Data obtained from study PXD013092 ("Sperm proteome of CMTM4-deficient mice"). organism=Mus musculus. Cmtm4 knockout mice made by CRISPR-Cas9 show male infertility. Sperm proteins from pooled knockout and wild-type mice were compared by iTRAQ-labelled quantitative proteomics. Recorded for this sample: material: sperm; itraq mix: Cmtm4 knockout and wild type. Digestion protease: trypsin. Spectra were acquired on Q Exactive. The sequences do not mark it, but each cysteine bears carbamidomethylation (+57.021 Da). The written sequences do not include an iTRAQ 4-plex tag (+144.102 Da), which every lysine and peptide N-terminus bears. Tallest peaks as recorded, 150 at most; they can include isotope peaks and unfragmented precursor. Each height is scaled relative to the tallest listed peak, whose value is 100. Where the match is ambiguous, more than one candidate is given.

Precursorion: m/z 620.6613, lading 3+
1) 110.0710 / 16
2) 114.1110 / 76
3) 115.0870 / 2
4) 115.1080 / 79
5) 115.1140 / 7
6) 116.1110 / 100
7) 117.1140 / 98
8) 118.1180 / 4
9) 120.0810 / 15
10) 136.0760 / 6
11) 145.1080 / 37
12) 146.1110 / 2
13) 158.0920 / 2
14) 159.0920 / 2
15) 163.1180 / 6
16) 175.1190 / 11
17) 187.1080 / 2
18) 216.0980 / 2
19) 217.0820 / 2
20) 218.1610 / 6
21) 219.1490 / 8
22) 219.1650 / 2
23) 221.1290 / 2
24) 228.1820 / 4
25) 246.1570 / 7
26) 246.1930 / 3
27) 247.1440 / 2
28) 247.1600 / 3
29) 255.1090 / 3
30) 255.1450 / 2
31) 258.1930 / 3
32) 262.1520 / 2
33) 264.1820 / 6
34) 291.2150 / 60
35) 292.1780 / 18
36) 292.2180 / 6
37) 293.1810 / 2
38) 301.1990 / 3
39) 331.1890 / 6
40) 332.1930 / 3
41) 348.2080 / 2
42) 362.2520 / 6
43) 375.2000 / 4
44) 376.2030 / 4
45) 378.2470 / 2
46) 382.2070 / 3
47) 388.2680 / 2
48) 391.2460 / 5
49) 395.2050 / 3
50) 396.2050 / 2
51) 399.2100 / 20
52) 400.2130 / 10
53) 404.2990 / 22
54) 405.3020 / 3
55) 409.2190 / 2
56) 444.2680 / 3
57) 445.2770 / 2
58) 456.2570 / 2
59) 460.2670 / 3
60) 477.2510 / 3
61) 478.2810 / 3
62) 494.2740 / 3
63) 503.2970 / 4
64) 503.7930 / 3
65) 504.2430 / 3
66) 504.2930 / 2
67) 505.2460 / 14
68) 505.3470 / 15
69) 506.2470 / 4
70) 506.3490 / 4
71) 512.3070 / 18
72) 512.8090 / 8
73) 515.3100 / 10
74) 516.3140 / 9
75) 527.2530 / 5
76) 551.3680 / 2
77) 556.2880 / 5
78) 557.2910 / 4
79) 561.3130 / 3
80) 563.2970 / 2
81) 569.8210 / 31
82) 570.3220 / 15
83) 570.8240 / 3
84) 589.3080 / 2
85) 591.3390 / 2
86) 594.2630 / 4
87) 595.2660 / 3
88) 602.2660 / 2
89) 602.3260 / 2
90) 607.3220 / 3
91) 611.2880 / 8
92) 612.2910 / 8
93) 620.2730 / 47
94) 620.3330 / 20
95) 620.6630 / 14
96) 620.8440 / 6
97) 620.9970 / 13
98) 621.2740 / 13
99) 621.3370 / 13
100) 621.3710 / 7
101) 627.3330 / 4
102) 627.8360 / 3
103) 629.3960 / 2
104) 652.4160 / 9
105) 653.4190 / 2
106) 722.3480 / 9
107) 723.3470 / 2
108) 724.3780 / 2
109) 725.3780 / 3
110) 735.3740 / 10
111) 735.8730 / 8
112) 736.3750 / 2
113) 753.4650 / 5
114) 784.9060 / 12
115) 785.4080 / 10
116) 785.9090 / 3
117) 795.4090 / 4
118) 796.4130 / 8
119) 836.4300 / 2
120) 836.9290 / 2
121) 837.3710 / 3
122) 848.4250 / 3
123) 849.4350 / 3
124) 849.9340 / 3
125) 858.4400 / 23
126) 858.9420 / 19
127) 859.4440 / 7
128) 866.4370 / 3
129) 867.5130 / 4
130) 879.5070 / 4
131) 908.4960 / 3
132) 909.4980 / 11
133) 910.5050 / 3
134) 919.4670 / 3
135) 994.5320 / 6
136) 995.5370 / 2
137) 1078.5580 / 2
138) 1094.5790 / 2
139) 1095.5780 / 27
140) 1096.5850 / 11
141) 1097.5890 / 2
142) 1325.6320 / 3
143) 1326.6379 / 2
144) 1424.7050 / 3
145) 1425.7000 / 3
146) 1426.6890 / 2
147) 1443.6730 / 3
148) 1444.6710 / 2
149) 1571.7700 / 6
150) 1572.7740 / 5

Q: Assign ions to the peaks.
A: 291.22 y1 +K, 404.30 y2 +L, 505.35 y3 +T, 652.42 y4 +F, 753.47 y5 +T, 867.51 y6 +N, 512.31 y7^2 +R, 569.82 y8^2 +D, 627.33 y9^2 +D, 735.37 y11^2 +SE, 784.91 y12^2 +V, 292.18 b1 +F, 391.25 b2 +V, 478.28 b3 +S, 607.32 b4 +E, 722.35 b5 +D, 837.37 b6 +D, 503.30 y7-H2O^2, 561.31 y8-NH3^2, 460.27 b3-H2O, 589.31 b4-H2O, 264.18 a1, 620.66 prec^3, 187.11 internal VS, 216.10 internal NT, 217.08 internal SE, 120.08 immonium F, 145.11 intact tag, 114.11 reporter ion, 115.11 reporter ion, 115.11 reporter ion, 116.11 reporter ion, 117.11 reporter ion, 118.12 reporter ion+i, 146.11 intact tag+i, 292.22 y1+i, 293.18 b1+i, 405.30 y2+i, 506.35 y3+i, 512.81 y7^2+i, 570.32 y8^2+i, 570.82 y8^2+2i, 621.00 prec^3+i, 621.34 prec^3+2i, 627.84 y9^2+i, 653.42 y4+i, 723.35 b5+i, 735.87 y11^2+i, 736.38 y11^2+2i, 785.41 y12^2+i, 785.91 y12^2+2i

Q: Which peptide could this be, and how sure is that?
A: FVSEDDRNTFTLK [near certain]

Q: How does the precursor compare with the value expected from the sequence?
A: m/z calculated: 620.6629. Resulting error: -2.6 ppm.

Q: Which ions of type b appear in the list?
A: b1, b2, b3, b4, b5 and b6.

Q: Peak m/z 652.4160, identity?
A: m/z 652.4160 corresponds to y4, i.e. the last 4 residues (FTLK), charge 1+.